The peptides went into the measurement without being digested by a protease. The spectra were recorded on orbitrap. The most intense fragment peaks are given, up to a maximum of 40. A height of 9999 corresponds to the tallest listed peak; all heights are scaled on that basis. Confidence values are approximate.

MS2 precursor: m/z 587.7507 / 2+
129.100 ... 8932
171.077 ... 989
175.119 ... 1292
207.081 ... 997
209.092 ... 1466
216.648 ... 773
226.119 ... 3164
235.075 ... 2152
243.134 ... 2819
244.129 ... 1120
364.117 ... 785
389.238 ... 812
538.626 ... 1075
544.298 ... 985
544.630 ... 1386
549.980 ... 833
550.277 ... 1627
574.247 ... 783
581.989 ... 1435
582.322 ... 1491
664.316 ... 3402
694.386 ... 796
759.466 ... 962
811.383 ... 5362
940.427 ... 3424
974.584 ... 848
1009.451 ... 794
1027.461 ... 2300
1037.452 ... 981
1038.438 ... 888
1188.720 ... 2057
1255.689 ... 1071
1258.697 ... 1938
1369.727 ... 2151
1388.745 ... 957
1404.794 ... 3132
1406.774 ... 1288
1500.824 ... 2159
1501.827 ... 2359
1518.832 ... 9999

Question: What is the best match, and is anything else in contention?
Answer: M(ox)SEFNNNFR
Conf.: confident

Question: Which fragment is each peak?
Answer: y6 (811.383) | y7 (940.427) | y5 (664.316) | y8 (1027.461) | b2 (235.075) | y4 (550.277) | y1 (175.119) | a2 (207.081) | b2-CH4SO (171.077) | y8-H2O (1009.451) | b3 (364.117)

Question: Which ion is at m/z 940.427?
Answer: The peak at m/z 940.427 comes from y7, that is, the last 7 residues (EFNNNFR), charge 1+.